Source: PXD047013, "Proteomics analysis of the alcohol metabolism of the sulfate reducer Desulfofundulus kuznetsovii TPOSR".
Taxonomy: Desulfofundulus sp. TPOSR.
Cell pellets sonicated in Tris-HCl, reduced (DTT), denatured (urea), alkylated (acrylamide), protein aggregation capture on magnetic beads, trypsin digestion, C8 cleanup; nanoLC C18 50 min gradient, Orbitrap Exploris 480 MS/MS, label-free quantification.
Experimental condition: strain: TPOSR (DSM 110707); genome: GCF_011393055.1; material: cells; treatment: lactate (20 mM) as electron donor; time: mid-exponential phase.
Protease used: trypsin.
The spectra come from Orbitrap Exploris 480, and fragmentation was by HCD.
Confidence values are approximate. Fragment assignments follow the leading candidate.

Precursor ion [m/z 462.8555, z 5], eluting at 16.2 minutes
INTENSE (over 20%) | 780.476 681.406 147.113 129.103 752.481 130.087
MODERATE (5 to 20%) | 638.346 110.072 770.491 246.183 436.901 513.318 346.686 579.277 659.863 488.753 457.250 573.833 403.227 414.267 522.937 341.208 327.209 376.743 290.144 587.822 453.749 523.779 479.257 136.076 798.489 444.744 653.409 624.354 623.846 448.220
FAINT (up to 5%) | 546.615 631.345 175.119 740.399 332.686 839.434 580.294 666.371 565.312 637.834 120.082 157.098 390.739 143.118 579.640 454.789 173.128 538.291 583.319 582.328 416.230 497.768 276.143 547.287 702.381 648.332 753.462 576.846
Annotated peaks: 110.072 = immonium H | 129.103 = y1-H2O | 130.087 = y1-NH3 | 147.113 = y1 | 246.183 = y2 | 290.144 = b5(2+) | 346.686 = b6(2+) | 403.227 = b7(2+) | 444.744 = b8-H2O(2+) | 453.749 = b8(2+) | 488.753 = b9-NH3(2+) | 522.937 = b14(3+) | 523.779 = b10-H2O(2+) | 546.615 = b15(3+) | 565.312 = y10-H2O(2+) | 579.277 = b5 | 579.640 = b16(3+) | 623.846 = y11(2+) | 624.354 = y11(2+) iso1 | 637.834 = b12-H2O(2+)
Candidates, best first:
1. NRGNHIITSAVEHHAVLNTVK 99%
Modified residues: none; Formula: C99H164N34O30; Theoretical neutral mass: 2309.2353 Da; Mass error: +2.5 ppm; Intensity explained: 36%